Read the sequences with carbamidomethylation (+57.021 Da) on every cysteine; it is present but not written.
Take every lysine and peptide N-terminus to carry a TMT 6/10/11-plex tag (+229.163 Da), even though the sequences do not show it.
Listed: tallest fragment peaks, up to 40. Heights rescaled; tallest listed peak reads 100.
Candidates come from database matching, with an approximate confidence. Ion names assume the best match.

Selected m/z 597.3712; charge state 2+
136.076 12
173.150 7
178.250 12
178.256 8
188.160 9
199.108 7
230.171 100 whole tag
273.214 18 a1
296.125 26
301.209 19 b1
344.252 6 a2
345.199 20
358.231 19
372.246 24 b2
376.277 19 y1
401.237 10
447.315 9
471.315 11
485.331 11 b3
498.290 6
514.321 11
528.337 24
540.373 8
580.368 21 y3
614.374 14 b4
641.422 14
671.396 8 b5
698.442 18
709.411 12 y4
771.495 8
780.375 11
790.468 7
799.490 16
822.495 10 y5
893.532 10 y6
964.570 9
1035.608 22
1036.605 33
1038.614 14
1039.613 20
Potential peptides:
  AALEGFK, probability 0.99
Modifications: only the fixed ones
Calculated mass: 1192.7222 Da
Error: +4.8 ppm
Share of listed intensity explained: 42%
Bond coverage: 6 of 6
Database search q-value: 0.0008
Source protein: Threonine synthase (Dhaf_3053, B8G015)
Position in protein: 145-151
Precursor neutral mass: 1192.728 Da

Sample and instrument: The sample was sourced from Desulfitobacterium hafniense DCB-2. Sample details: strain: DCB-2; material: cells; extract: OFF-Gel peptide fraction; fraction: 06. Proteins were subjected to digestion with trypsin. The instrument in this experiment was Orbitrap Fusion Lumos; ions were fragmented by HCD.